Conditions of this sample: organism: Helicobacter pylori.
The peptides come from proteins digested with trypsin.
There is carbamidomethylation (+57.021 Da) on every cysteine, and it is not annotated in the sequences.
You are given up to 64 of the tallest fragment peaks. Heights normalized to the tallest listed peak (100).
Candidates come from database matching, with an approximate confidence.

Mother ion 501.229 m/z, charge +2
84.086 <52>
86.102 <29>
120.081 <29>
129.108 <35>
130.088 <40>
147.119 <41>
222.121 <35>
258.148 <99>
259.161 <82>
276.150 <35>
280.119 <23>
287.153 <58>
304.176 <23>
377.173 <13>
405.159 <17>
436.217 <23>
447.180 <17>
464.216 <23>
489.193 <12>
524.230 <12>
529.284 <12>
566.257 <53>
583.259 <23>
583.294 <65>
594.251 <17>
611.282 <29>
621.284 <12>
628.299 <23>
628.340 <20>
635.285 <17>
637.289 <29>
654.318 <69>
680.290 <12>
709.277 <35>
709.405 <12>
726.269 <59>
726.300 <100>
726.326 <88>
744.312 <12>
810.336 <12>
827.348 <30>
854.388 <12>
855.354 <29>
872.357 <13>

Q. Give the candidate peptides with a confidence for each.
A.
1. RFCFDEK (confidence 90%)

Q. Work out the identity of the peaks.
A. 120.081 (Imm-F); 130.088 (y1-17); 258.148 (y2-18); 276.150 (y2); 287.153 (b2-17); 304.176 (b2); 436.217 (a3); 447.180 (b3-17); 464.216 (b3); 594.251 (b4-17); 611.282 (b4); 709.277 (b5-17); 726.300 (b5); 827.348 (y6-18); 855.354 (b6)

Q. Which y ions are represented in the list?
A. y2.

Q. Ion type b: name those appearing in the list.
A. b2, b3, b4, b5 and b6.

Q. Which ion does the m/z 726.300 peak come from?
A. Peak m/z 726.300 -> b5: the first 5 residues (RFCFD), charge 1+.